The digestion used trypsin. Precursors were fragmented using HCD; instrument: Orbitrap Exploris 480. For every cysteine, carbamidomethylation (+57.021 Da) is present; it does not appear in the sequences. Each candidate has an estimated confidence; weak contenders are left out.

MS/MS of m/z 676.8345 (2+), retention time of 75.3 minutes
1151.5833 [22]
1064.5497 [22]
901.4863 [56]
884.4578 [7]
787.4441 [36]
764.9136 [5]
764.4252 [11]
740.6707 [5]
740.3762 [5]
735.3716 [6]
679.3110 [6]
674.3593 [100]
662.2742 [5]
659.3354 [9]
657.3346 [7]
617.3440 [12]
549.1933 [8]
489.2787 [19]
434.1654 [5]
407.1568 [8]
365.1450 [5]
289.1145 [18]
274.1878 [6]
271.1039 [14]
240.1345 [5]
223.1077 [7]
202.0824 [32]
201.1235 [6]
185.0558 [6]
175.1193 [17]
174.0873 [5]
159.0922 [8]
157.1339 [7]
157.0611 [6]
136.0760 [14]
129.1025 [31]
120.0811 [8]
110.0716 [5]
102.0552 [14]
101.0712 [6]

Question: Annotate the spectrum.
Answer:
m/z 175.1193: y1 +R
m/z 274.1878: y2 +V
m/z 489.2787: y4 +SQ
m/z 617.3440: y5 +Q
m/z 674.3593: y6 +G
m/z 787.4441: y7 +L
m/z 901.4863: y8 +N
m/z 1064.5497: y9 +Y
m/z 1151.5833: y10 +S
m/z 202.0824: b2 +SN
m/z 289.1145: b3 +S
m/z 679.3110: b6 +YNL
m/z 657.3346: y6-17
m/z 884.4578: y8-17
m/z 185.0558: b2-17
m/z 271.1039: b3-18
m/z 434.1654: b4-18
m/z 549.1933: b5-17
m/z 662.2742: b6-17
m/z 174.0873: a2
m/z 365.1450: int NSY
m/z 101.0712: imm(Q)
m/z 136.0760: imm(Y)

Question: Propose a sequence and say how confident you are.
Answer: SNSYNLGQSQVR (prob. 0.99)

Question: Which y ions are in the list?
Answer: y1, y2, y4, y5, y6, y7, y8, y9 and y10.